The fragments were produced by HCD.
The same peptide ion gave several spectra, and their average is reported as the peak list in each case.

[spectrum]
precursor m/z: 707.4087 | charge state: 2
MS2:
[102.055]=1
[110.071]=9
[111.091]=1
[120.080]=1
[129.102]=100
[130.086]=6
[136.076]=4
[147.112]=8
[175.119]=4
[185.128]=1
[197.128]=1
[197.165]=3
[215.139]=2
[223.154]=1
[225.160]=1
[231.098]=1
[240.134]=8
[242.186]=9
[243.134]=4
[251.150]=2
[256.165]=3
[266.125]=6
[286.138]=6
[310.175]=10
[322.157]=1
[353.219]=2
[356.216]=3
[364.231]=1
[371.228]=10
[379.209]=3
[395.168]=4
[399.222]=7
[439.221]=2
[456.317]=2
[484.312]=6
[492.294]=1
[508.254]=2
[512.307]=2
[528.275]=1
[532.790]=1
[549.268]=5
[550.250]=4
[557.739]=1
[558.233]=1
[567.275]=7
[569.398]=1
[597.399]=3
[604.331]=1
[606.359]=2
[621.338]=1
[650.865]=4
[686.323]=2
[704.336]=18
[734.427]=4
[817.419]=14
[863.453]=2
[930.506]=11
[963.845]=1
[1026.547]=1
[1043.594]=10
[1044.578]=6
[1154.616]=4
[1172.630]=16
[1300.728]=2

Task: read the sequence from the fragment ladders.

The precursor at m/z 707.4087, charge 2+, has a neutral mass of 1412.803 Da.

Here is the y series, read from the C-terminus and starting from water plus a proton (19.018):
y1 147.112: +128.094 = K
y2 310.175: +163.063 = Y
y3 439.221: +129.046 = E
y4 567.275: +128.054 = Q
y5 704.336: +137.061 = H
y6 817.419: +113.083 = L/I
y7 930.506: +113.087 = L/I
y8 1043.594: +113.088 = L/I
y9 1172.630: +129.036 = E
y10 1300.728: +128.098 = K
From the final y ion to the whole peptide (MH+): 113.08 = L/I

The b series goes from the N-terminus, and its starting value is a proton (1.007):
b2 242.186: +241.179 = possibly K + L/I (order not shown)
b3 371.228: +129.042 = E
b4 484.312: +113.084 = L/I
b5 597.399: +113.087 = L/I

The match is IKELIIHQEYK (calculated mass 1412.803 Da). The ladders do not distinguish L from I.

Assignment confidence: near certain
Fragment matches: 129.102 is y1-H2O, 704.336 is y5, 1172.630 is y9, 817.419 is y6, 930.506 is y7, 371.228 is b3, 1043.594 is y8, 310.175 is y2, 242.186 is b2, 110.071 is imm(H), 147.112 is y1, 567.275 is y4, 130.086 is y1-NH3, 484.312 is b4, 266.125 is int. HQ, 549.268 is y4-H2O, 1154.616 is y9-H2O, 650.865 is y10++, 136.076 is imm(Y), 550.250 is y4-NH3, 243.134 is int. EL, 395.168 is int. HQE, 379.209 is int. IHQ, 597.399 is b5, 356.216 is int. ELI, 353.219 is b3-H2O, 508.254 is int. IHQE, 251.150 is int. IH, 215.139 is int. EL-CO, 456.317 is a4, 439.221 is y3, 1300.728 is y10, 686.323 is y5-H2O, 558.233 is int. HQEY, 102.055 is imm(E), 492.294 is int. IIHQ, 569.398 is a5, 364.231 is int. IIH, 225.160 is b2-NH3, 223.154 is int. IH-CO